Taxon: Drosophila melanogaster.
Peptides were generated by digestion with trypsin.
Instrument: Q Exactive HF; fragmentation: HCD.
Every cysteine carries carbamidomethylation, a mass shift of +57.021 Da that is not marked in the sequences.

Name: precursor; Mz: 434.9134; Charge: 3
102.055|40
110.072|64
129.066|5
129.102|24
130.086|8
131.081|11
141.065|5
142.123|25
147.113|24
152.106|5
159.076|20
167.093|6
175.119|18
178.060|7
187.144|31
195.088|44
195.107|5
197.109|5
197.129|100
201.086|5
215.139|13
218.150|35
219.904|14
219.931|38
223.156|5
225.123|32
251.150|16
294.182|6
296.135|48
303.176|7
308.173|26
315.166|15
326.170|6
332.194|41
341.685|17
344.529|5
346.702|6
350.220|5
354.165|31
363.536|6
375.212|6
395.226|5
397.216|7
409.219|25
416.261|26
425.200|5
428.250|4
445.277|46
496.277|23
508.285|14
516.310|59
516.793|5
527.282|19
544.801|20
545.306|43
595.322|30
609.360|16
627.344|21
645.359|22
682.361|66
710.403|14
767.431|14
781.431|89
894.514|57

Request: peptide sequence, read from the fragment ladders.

Charge 3+ and m/z 434.9134 put the neutral mass of the precursor at 1301.718 Da.

In the y series, reading runs from the C-terminus and begins at water plus a proton (19.018):
y1 175.119: +156.101 = R
y2 303.176: +128.057 = Q
y3 416.261: +113.085 = L/I
y4 545.306: +129.045 = E
y5 682.361: +137.055 = H
y6 781.431: +99.070 = V
y7 894.514: +113.083 = L/I
Step from the final y ion to the whole peptide (MH+): 408.21 = an unread stretch

From a start of one proton (1.007), the b ions read from the N-terminal end:
b2 215.139: +214.132 = a gap consistent with L/I + T
b4 409.219: +194.080 = a gap consistent with G + H

Putting the steps together: {214.132}{194.080}LVHELQR. This is not a full sequence. I and L are not distinguished.

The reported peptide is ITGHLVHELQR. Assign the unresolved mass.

214.132: IT, 214.132 by calculation
194.080: GH, 194.080 by calculation
Total: 1301.720 Da calculated, 1301.718 Da from the precursor.

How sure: 0.99
Labelled peaks: imm. E (102.055), imm. H (110.072), int(TG-CO) (131.081), int(TG-H2O) (141.065), int(TG) (159.076), int(GH-CO) (167.093), y1 (175.119), a2 (187.144), int(GH) (195.088), b2-H2O (197.129), b2 (215.139), int(HL-CO) (223.156), int(HL) (251.150), int(TGH) (296.135), y2 (303.176), int(GHL) (308.173), y5²⁺ (341.685), y8³⁺ (344.529), int(HLV) (350.220), y9³⁺ (363.536), y10³⁺ (397.216), b4 (409.219), y3 (416.261), y9²⁺ (544.801), y4 (545.306), y10²⁺ (595.322), y5 (682.361), y6 (781.431), y7 (894.514)